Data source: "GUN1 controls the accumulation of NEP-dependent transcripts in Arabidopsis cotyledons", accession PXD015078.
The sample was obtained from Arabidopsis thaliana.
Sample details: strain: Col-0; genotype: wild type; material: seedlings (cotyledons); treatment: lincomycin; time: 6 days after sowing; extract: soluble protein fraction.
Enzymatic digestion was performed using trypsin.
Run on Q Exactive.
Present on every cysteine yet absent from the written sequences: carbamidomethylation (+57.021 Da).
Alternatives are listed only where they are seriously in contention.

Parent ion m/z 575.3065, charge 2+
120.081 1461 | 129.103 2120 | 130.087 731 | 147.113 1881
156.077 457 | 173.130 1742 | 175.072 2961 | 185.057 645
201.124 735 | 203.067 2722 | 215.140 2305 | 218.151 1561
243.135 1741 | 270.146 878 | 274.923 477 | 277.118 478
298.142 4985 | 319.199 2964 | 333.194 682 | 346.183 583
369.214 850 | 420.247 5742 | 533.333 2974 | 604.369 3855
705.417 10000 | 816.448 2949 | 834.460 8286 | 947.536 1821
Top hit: DSLETAITTAK [almost certain]
Formula: C48H84N12O20; Matched intensity: 89%; Backbone bonds with an ion: 9 of 10; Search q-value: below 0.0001; Measured neutral mass: 1148.598 Da
Ion assignments:
147.113: y1
218.151: y2
319.199: y3
420.247: y4
533.333: y5
604.369: y6
705.417: y7
834.460: y8
947.536: y9
203.067: b2
129.103: y1-18
130.087: y1-17
201.124: y2-17
816.448: y8-18
185.057: b2-18
298.142: b3-18
175.072: a2
215.140: int(IT)
243.135: int(LE)